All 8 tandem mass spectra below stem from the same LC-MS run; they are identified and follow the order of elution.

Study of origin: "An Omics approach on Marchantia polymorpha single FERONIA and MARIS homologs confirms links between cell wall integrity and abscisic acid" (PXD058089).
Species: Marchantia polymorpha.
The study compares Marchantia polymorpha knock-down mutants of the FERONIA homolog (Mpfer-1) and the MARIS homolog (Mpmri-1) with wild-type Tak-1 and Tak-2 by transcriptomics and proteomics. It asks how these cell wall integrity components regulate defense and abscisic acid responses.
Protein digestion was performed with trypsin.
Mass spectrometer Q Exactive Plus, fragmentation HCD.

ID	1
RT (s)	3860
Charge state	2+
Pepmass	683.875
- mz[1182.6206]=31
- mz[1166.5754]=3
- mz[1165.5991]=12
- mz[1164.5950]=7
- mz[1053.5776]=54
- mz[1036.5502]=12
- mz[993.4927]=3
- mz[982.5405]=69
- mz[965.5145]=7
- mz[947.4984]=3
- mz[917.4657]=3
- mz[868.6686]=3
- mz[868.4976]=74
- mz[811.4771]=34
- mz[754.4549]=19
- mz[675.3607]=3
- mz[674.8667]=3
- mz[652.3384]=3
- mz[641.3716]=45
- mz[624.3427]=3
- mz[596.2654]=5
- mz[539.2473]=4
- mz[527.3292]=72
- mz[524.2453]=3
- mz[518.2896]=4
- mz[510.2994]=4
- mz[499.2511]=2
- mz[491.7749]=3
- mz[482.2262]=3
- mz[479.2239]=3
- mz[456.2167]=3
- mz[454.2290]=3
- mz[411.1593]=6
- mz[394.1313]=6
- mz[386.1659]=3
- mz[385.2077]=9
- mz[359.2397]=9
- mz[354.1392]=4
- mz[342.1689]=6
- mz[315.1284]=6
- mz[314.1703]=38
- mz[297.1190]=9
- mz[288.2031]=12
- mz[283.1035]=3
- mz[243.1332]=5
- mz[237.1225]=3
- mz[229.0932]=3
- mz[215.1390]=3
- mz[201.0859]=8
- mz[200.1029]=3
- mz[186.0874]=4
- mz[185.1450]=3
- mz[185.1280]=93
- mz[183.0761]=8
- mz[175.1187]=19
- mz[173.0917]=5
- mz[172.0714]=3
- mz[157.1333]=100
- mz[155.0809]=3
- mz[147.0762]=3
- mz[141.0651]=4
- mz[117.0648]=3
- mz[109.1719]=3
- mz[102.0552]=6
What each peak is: immonium E = 102.06, a2 = 157.13, internal NG = 172.07, internal EA-CO = 173.09, y1 = 175.12, internal EA-H2O = 183.08, b2 = 185.13, internal AN = 186.09, internal EA = 201.09, internal IE-CO = 215.14, internal NGG = 229.09, internal IE = 243.13, y2 = 288.20, internal EAN-H2O = 297.12, b3 = 314.17, internal EAN = 315.13, y3 = 359.24, b4 = 385.21, b5-NH3 = 482.23, y10++ = 491.77, b5 = 499.25, y5-NH3 = 510.30, y5 = 527.33, b6-NH3 = 539.25, b7-NH3 = 596.27, y6-NH3 = 624.34, y6 = 641.37, precursor-H2O++ = 674.87, precursor-NH3++ = 675.36, y7 = 754.45, y8 = 811.48, y9 = 868.50, y10-NH3 = 965.51, y10 = 982.54, y11-NH3 = 1036.55, y11 = 1053.58, y12-NH3 = 1165.60, y12 = 1182.62
Top candidate: AIEANGGLNPAALR (confidence 99%)
Formula: C58H99N19O19; Explained intensity: 90%

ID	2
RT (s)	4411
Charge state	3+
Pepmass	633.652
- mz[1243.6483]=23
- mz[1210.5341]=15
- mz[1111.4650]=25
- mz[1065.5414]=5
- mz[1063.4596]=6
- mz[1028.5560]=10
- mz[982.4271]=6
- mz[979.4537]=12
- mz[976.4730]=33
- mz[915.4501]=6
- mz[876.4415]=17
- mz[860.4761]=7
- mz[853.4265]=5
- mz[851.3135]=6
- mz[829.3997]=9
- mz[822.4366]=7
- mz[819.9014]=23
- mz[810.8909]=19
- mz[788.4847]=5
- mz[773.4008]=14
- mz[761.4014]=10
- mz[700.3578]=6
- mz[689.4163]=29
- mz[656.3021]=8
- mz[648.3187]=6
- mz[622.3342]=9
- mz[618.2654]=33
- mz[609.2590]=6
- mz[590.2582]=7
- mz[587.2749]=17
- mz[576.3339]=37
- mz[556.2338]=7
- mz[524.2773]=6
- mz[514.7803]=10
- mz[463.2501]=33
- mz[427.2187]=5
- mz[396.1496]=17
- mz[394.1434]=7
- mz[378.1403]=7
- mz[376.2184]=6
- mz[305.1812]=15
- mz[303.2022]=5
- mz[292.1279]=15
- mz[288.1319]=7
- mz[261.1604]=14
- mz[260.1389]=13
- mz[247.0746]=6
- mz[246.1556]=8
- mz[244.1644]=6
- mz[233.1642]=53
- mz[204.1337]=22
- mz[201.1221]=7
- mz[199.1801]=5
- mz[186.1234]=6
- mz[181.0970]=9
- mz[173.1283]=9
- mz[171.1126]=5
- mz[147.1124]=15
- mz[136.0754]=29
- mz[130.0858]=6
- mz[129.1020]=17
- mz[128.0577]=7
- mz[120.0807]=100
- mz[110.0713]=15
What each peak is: immonium H = 110.07, immonium F = 120.08, y1-H2O = 129.10, y1-NH3 = 130.09, y1 = 147.11, internal LS-CO = 173.13, y2-H2O = 186.12, internal LS = 201.12, y2 = 204.13, a2 = 233.16, b2 = 261.16, y3 = 305.18, y4 = 376.22, internal EEH-H2O = 378.14, internal EEH = 396.15, y5 = 463.25, b10++ = 556.23, y6 = 576.33, y13++ = 622.33, b5 = 656.30, y7 = 689.42, y8 = 788.48, y16-H2O++ = 810.89, y16++ = 819.90, y17++ = 876.44, b9 = 982.43, b10 = 1111.47, b11 = 1210.53, y13 = 1243.65
Top candidate: FLEEHPGGDEVLLSATGK (confidence 99%)
Formula: C84H131N21O29; Explained intensity: 62%
Another precursor seems to contribute: YQFELPEDAR [z=2] - y2 = 246.16, b2 = 292.13, y5 = 587.27, y6 = 700.36, y7 = 829.40, y8 = 976.47

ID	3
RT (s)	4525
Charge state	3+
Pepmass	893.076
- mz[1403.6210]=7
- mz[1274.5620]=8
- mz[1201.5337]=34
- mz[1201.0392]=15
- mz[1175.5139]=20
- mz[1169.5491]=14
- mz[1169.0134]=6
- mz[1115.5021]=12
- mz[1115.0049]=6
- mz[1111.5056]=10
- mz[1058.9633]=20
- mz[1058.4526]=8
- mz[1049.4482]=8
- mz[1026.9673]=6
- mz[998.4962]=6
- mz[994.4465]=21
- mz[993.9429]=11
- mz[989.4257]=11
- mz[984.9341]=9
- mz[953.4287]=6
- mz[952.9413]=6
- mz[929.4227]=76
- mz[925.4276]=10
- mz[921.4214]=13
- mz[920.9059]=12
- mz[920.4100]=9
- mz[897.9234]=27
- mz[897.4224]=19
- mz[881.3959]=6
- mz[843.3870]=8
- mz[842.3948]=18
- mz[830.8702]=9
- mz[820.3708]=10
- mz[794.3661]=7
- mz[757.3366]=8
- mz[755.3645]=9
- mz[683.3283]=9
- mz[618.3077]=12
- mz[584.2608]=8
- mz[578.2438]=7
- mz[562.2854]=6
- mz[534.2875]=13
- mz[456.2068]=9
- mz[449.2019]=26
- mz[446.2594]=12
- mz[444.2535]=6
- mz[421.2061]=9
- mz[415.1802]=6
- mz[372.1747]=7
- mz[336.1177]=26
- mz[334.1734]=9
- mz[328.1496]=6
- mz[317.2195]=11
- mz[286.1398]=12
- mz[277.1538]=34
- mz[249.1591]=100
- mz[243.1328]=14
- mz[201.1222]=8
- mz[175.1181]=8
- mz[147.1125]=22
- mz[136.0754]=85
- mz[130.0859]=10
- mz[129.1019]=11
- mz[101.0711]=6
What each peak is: immonium Q = 101.07, y1-H2O = 129.10, y1-NH3 = 130.09, immonium Y = 136.08, y1 = 147.11, internal LE = 243.13, a2 = 249.16, b2 = 277.15, internal GDL = 286.14, y3 = 317.22, internal EPT = 328.15, b3 = 334.17, internal YGD = 336.12, internal LEE = 372.17, internal GDLE = 415.18, a4 = 421.21, y4 = 446.26, b4 = 449.20, internal PTEQ = 456.21, a5 = 534.29, b5 = 562.29, y6 = 618.31, y7 = 755.36, y13-NH3++ = 757.34, b7 = 820.37, y8 = 842.39, y16-CH4SO++ = 897.42, y16-CH4SO++ 13C = 897.92, y16-H2O++ = 920.41, y16-NH3++ = 920.91, y16++ = 929.42, y17-H2O++ = 984.93, y9 = 989.43, y17++ = 993.94, y17++ 13C = 994.45, y18-H2O++ = 1049.45, b18++ = 1058.96, y10-CH4SO = 1111.51, y19++ = 1115.00, y19++ 13C = 1115.50, y10 = 1175.51, y21++ = 1201.04, y21++ 13C = 1201.53, b12 = 1403.62
Top candidate: LYGDLEEPTEQQVWM[Oxidation]SHGDEAVK (confidence 99%)
Formula: C116H173N29O42S; Explained intensity: 84%

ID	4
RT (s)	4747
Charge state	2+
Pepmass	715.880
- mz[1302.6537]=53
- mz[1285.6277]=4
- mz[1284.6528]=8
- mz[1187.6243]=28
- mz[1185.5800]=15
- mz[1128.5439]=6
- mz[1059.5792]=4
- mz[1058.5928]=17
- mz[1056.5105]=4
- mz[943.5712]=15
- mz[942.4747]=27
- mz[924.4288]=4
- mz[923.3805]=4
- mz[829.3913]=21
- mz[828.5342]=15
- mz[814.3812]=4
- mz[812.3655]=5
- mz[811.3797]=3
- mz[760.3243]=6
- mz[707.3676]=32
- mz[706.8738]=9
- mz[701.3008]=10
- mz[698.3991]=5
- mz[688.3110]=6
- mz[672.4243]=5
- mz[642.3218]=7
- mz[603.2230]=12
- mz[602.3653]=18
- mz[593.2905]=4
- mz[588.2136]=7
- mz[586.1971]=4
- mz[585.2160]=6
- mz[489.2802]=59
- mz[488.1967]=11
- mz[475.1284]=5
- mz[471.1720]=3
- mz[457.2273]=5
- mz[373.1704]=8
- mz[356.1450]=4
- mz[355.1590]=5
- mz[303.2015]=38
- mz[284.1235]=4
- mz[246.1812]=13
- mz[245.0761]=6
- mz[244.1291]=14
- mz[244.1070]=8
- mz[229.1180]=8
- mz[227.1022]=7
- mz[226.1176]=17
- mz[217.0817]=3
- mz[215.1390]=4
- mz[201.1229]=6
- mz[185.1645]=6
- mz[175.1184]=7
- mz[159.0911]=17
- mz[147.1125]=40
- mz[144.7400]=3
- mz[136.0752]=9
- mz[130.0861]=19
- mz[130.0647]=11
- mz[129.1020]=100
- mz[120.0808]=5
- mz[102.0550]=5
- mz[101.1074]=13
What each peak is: a1 = 101.11, immonium E = 102.06, y1-H2O = 129.10, y1-NH3 = 130.09, y1 = 147.11, immonium W = 159.09, internal DI-CO = 201.12, internal DE-CO = 217.08, b2-H2O = 226.12, b2-NH3 = 227.10, internal DI = 229.12, internal WG = 244.11, b2 = 244.13, internal DE = 245.08, y2 = 246.18, y3 = 303.20, b3-H2O = 355.16, b3-NH3 = 356.15, b3 = 373.17, internal DDIL = 457.23, b4-NH3 = 471.17, internal DEDD = 475.13, b4 = 488.20, y4 = 489.28, b5-H2O = 585.22, b5-NH3 = 586.20, b10++ = 593.29, y5 = 602.37, b5 = 603.22, precursor-H2O++ = 706.87, precursor-NH3++ = 707.37, b7-H2O = 811.38, b7-NH3 = 812.37, y7 = 828.53, b7 = 829.39, b8 = 942.47, y9 = 1058.59, b9 = 1128.54, b10 = 1185.58, y10 = 1187.62, b11 = 1284.65, y11-NH3 = 1285.63, y11 = 1302.65
Top candidate: KDEDDILIWGVK (confidence 99%)
Formula: C65H103N15O21; Explained intensity: 84%

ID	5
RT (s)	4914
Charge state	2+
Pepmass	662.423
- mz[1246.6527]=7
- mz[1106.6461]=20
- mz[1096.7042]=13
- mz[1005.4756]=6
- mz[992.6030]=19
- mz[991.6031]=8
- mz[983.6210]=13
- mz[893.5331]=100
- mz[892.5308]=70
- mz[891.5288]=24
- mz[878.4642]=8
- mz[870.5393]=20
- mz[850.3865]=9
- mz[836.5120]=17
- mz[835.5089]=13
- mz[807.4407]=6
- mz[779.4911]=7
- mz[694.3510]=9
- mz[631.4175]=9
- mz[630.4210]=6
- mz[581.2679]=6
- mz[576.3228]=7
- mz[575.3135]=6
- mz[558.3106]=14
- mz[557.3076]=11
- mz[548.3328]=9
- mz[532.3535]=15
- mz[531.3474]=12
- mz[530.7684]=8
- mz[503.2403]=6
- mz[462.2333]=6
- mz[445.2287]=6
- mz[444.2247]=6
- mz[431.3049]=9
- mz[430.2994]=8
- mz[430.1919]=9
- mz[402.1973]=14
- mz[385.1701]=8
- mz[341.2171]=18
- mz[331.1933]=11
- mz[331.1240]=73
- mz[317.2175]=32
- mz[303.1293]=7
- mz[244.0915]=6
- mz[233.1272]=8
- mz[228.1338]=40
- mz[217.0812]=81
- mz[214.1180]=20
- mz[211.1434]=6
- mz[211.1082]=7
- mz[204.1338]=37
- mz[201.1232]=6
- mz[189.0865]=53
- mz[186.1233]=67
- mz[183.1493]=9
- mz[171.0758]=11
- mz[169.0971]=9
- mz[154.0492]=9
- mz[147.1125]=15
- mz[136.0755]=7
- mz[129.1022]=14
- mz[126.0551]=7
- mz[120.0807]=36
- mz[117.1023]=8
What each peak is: y1-H2O = 129.10, y1 = 147.11, b2-NH3 = 211.11, b2 = 228.13, b3 = 341.22, y8 = 870.54, y9 = 983.62, y10 = 1096.70
Top candidate: VQLLGVQQVLVK (confidence 90%)
Formula: C61H110N16O16; Explained intensity: 12%
Another precursor seems to contribute: SENVGGFVTILGK [z=2] - y2 = 204.13, b2 = 217.08, y3 = 317.22, b3 = 331.12, b4 = 430.19, y4 = 430.30, y5 = 531.35, y6 = 630.42, y9 = 891.53

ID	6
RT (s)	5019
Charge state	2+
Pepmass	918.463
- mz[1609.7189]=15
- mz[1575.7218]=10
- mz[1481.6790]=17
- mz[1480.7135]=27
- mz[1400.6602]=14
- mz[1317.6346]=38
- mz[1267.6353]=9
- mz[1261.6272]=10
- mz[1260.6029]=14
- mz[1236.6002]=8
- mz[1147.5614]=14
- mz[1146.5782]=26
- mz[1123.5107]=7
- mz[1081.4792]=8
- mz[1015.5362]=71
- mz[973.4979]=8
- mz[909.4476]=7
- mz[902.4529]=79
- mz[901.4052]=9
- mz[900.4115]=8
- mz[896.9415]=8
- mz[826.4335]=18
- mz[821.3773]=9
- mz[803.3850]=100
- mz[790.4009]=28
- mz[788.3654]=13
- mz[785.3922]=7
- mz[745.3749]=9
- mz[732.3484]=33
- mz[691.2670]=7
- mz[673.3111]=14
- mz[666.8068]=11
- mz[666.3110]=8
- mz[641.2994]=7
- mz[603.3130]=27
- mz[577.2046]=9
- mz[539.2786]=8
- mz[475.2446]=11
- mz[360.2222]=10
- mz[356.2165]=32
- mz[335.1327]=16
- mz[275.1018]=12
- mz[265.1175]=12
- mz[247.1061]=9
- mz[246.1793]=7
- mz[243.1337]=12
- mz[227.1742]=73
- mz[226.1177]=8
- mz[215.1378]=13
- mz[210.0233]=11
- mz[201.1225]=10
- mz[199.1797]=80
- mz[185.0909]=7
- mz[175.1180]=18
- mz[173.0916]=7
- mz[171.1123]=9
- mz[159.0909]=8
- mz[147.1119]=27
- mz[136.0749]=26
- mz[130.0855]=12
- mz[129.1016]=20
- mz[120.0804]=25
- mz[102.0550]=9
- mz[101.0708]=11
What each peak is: immonium Q = 101.07, immonium E = 102.06, y1-H2O = 129.10, y1-NH3 = 130.09, immonium Y = 136.07, y1 = 147.11, internal VA = 171.11, a2 = 199.18, internal LE-CO = 215.14, b2 = 227.17, internal LE = 243.13, y2 = 246.18, internal YGN = 335.13, b3 = 356.22, y3 = 360.22, y4 = 475.24, y5 = 603.31, b6-NH3 = 673.31, y6 = 732.35, y7 = 803.39, b7 = 821.38, y8 = 902.45, precursor-H2O++ = 909.45, y9 = 1015.54, y10 = 1146.58, y12 = 1317.63, y13 = 1480.71
Top candidate: LLEYGNMLVAEQDNVK (confidence 99%)
Formula: C80H130N20O27S; Explained intensity: 66%

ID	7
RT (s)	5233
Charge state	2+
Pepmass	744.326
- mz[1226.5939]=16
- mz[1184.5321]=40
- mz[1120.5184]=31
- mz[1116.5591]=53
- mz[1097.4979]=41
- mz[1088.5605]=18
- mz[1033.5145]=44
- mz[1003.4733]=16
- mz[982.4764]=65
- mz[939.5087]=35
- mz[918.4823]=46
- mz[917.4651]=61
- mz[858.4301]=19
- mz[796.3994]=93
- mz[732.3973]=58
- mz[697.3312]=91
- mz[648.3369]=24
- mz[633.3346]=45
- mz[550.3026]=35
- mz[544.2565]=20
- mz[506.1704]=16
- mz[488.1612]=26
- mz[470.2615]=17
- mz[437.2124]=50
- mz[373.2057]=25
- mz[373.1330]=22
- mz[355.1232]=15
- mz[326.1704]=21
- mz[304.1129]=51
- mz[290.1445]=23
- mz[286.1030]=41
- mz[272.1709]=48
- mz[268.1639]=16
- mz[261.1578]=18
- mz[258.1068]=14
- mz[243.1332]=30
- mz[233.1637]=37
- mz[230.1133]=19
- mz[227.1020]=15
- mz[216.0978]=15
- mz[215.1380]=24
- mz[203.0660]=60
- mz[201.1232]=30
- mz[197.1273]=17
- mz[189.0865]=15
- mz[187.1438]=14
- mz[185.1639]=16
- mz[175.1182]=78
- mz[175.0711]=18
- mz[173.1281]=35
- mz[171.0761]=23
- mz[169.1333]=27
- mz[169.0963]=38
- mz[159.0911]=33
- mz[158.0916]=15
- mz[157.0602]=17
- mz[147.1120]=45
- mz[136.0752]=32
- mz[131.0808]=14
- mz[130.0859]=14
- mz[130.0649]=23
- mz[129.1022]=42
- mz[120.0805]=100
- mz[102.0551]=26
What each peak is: immonium F = 120.08, y1-NH3 = 158.09, immonium W = 159.09, internal TS-H2O = 171.08, a2 = 175.07, y1 = 175.12, internal TS = 189.09, b2 = 203.07, internal IF-CO = 233.16, internal IF = 261.16, b3-H2O = 286.10, y2 = 290.14, b3 = 304.11, b4-H2O = 373.13, y3 = 437.21, b5-H2O = 488.16, b5 = 506.17, y5-CH4SO = 633.33, y5 = 697.33, y6-CH4SO = 732.40, y6 = 796.40, y7-CH4SO = 918.48, y7 = 982.48, y8 = 1097.50, y9 = 1184.53
Top candidate: SDTSDWVM[Oxidation]IFDR (confidence 99%)
Formula: C64H94N16O23S; Explained intensity: 52%

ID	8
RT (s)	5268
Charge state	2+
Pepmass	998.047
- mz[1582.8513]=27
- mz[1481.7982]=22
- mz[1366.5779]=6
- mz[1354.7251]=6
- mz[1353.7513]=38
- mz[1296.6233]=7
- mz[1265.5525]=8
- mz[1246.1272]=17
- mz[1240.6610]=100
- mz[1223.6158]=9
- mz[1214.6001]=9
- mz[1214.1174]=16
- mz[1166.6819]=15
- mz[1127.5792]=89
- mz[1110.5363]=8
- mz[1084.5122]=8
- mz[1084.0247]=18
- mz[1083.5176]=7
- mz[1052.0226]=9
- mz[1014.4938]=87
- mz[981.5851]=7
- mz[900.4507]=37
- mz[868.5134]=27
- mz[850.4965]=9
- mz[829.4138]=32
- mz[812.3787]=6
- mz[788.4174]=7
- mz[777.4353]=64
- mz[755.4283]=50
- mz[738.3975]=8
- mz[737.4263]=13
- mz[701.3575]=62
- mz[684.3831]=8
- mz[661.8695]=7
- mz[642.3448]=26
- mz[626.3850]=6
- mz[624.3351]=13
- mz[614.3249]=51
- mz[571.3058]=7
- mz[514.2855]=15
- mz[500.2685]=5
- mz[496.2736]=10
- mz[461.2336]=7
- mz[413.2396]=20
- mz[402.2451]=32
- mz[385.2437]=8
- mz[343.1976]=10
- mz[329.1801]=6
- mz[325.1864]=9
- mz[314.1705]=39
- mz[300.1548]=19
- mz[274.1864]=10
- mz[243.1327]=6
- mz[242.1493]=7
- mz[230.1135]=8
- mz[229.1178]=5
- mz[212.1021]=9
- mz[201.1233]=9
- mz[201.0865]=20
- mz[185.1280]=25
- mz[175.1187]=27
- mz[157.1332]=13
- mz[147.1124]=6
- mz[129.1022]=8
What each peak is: a2 = 157.13, y1 = 175.12, b2 = 185.13, internal VT = 201.12, internal TQ-H2O = 212.10, internal EV = 229.12, internal TQ = 230.11, internal QI = 242.15, internal LE = 243.13, y2 = 274.19, b3 = 314.17, internal TQI-H2O = 325.19, internal VTQ = 329.18, internal TQI = 343.20, a4 = 385.24, y4 = 402.25, b4 = 413.24, b5-H2O = 496.27, b5 = 514.29, y6 = 614.32, b6-H2O = 624.34, b6 = 642.34, y7 = 701.36, b7-NH3 = 738.40, b7 = 755.43, y8 = 829.41, b8-H2O = 850.50, b8 = 868.51, y9 = 900.45, y10 = 1014.49, y11 = 1127.58, b11 = 1166.68, y12 = 1240.66, y13 = 1353.75, y14 = 1481.80, y15 = 1582.85
Top candidate: ALEVTQILLNAQSPDGAVR (confidence 99%)
Formula: C86H147N25O29; Explained intensity: 75%